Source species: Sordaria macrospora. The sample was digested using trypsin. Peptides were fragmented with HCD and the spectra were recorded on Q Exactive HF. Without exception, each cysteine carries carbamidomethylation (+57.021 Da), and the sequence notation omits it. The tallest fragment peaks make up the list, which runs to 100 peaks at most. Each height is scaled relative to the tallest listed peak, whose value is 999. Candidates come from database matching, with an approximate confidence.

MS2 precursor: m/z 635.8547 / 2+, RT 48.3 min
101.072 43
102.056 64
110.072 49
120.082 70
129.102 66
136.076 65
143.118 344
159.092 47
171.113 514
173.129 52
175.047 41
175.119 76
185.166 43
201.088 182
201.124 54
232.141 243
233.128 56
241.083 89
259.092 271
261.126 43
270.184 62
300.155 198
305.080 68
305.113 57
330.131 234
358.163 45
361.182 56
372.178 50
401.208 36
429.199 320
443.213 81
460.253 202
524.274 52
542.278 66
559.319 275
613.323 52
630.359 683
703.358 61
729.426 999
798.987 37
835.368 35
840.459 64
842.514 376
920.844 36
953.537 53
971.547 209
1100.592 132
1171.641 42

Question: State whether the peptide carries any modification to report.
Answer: No, none.

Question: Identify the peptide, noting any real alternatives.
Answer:
- VAEEIVAVVEGR, high

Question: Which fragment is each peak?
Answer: 102.06 imm. E, 143.12 a(2), 171.11 b(2), 175.12 y(1), 201.09 int. AE, 232.14 y(2), 241.08 int. EE-H2O, 259.09 int. EE, 270.18 int. VAV, 300.16 b(3), 330.13 int. AEE, 361.18 y(3), 372.18 int. EEI, 429.20 b(4), 443.21 int. AEEI, 460.25 y(4), 524.27 b(5)-H2O, 542.28 b(5), 559.32 y(5), 613.32 y(6)-NH3, 630.36 y(6), 729.43 y(7), 842.51 y(8), 953.54 y(9)-H2O, 971.55 y(9), 1100.59 y(10), 1171.64 y(11)

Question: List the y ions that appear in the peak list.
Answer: y1, y2, y3, y4, y5, y6, y7, y8, y9, y10 and y11.

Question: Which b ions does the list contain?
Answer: b2, b3, b4 and b5.

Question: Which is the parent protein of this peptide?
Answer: Small ribosomal subunit protein uS7m (SMACR_03441, A0A8S8ZLS5), residues 261 to 272.

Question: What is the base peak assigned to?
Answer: The ion at m/z 729.426 is y(7), corresponding to the last 7 residues (VAVVEGR), charge 1+.